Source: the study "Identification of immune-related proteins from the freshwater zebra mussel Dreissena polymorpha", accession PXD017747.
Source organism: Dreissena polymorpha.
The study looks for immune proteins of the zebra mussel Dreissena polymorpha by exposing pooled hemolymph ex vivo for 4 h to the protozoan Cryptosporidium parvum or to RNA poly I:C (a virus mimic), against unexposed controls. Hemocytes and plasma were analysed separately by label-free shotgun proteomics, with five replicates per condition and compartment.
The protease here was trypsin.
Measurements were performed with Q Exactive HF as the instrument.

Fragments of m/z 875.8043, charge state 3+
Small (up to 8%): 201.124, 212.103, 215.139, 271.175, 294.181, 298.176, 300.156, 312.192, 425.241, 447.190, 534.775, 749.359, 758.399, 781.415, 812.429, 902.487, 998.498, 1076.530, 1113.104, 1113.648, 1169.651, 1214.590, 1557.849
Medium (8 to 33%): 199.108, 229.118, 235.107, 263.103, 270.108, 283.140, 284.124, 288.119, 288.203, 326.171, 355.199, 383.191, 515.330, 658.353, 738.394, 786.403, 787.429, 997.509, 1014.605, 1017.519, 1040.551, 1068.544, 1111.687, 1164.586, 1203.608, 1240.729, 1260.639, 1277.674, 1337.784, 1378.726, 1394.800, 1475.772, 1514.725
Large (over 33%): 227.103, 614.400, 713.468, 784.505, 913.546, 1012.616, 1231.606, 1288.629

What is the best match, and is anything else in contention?
ATDLTRQPNAYGPEVVEAVVNIIR
Assignment confidence: 99%
Competing matches: -

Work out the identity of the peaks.
288.20 -> y2, 515.33 -> y4, 614.40 -> y5, 713.47 -> y6, 784.51 -> y7, 913.55 -> y8, 1012.62 -> y9, 1111.69 -> y10, 1240.73 -> y11, 1337.78 -> y12, 1394.80 -> y13, 1113.10 -> y20(2+), 1169.65 -> y21(2+), 288.12 -> b3, 658.35 -> b6, 997.51 -> b9, 1068.54 -> b10, 534.78 -> b10(2+), 1231.61 -> b11, 1288.63 -> b12, 1514.73 -> b14, 271.18 -> y2-17, 270.11 -> b3-18, 383.19 -> b4-18, 1214.59 -> b11-17, 749.36 -> b14-17(2+), 1040.55 -> a10, 1203.61 -> a11, 1260.64 -> a12, 199.11 -> int(PE-28), 201.12 -> int(DL-28), 212.10 -> int(PN), 215.14 -> int(LT), 227.10 -> int(PE), 229.12 -> int(DL), 235.11 -> int(AY), 283.14 -> int(PNA), 284.12 -> int(GPE), 300.16 -> int(VEA), 326.17 -> int(PEV), 425.24 -> int(PEVV), 447.19 -> int(YGPE)